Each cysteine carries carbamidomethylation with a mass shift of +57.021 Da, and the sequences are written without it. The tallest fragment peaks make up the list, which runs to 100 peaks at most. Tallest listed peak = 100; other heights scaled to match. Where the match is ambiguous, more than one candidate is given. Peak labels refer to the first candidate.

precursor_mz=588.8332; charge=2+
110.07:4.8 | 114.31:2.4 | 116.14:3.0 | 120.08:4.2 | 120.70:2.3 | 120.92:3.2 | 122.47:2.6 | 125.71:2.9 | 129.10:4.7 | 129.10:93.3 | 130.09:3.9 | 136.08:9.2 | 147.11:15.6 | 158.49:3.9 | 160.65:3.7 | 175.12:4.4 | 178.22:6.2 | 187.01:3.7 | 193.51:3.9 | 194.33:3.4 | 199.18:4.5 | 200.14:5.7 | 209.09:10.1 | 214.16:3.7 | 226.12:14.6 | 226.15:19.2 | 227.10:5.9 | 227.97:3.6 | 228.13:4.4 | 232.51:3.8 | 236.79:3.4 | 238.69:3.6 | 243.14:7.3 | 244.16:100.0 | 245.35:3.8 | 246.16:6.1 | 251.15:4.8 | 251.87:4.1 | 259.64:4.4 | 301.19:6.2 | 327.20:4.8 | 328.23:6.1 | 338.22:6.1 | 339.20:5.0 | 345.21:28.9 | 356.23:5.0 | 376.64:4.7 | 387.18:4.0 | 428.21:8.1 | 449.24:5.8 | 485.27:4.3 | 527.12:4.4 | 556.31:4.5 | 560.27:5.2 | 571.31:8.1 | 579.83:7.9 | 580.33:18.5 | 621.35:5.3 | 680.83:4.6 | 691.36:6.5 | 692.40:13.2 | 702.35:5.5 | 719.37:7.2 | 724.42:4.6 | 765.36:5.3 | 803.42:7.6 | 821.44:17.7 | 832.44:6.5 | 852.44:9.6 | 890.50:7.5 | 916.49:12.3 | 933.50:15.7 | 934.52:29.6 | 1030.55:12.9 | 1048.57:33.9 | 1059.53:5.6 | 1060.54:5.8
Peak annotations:
y1: 147.11
y2: 244.16
y3: 345.21
y5: 621.35
y6: 692.40
y7: 821.44
y8: 934.52
y9: 1048.57
b2: 243.14
b3: 356.23
b4: 485.27
b5: 556.31
b6: 719.37
b8: 933.50
b9: 1030.55
y1-H2O: 129.10
y1-NH3: 130.09
y2-H2O: 226.15
y3-H2O: 327.20
y7-H2O: 803.42
b2-NH3: 226.12
b3-H2O: 338.22
b3-NH3: 339.20
b6-NH3: 702.35
a3: 328.23
precursor-H2O 2+: 579.83
precursor-NH3 2+: 580.33
internal-NL-CO: 200.14
internal-NL: 228.13
internal-NLEA: 428.21
internal-AYLT: 449.24
Imm-Y: 136.08
Sequence: KNLEAYLTPK
How sure: near certain, 99%
Mods: none
Formula: C54H89N13O16
Calculated monoisotopic mass: 1175.6550 Da
Share of listed intensity explained: 70%
Backbone bonds with an ion: 9 of 9
Protein match: SprE (sprE, A1E5T9)
Position in protein: 859-868
Protein's organism: Flavobacterium johnsoniae

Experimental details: In terms of species, the sample is from Flavobacterium johnsoniae UW101. Experimental condition: strain: UW101; extract: SDS-PAGE gel bands, trypsin digest. The proteins were cleaved with trypsin. Instrument = Orbitrap Fusion Lumos.